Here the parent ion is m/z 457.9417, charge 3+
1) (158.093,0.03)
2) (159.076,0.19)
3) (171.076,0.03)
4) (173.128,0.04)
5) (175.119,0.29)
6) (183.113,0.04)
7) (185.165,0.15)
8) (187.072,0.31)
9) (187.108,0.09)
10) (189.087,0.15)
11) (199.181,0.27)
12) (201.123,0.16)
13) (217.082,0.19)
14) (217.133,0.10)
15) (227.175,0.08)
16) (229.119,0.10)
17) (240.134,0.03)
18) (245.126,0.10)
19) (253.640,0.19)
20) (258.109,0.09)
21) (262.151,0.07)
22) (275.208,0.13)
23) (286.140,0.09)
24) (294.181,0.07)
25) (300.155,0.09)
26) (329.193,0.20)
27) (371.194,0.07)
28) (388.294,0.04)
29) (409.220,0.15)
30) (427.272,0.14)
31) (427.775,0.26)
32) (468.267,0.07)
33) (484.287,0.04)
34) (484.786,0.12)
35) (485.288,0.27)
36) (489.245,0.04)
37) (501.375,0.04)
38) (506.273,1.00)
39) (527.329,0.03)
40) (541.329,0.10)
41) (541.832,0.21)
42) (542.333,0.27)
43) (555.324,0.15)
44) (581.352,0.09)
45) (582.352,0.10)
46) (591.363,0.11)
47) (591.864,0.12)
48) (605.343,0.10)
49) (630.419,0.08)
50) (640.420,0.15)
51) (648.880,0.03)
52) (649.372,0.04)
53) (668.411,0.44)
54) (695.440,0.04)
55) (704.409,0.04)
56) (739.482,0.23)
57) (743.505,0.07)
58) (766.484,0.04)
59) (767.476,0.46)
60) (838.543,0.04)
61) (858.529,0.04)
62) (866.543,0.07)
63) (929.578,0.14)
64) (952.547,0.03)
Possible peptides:
- VLRDAIVVPFSR (prob. 99%)
Monoisotopic mass: 1370.8034 Da
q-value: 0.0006
Precursor neutral mass: 1370.803 Da
Ions assigned: {"158.093": "y1-NH3", "175.119": "y1", "185.165": "a2", "245.126": "y2-NH3", "253.640": "y4++", "262.151": "y2", "300.155": "internal-DAI", "409.220": "y3", "484.287": "b4", "489.245": "y4-NH3", "506.273": "y4", "527.329": "a5", "555.324": "b5", "605.343": "y5", "668.411": "b6", "704.409": "y6", "739.482": "a7", "767.476": "b7", "866.543": "b8"}

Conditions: The proteins had been digested by trypsin. The mass spectrometer was Q Exactive.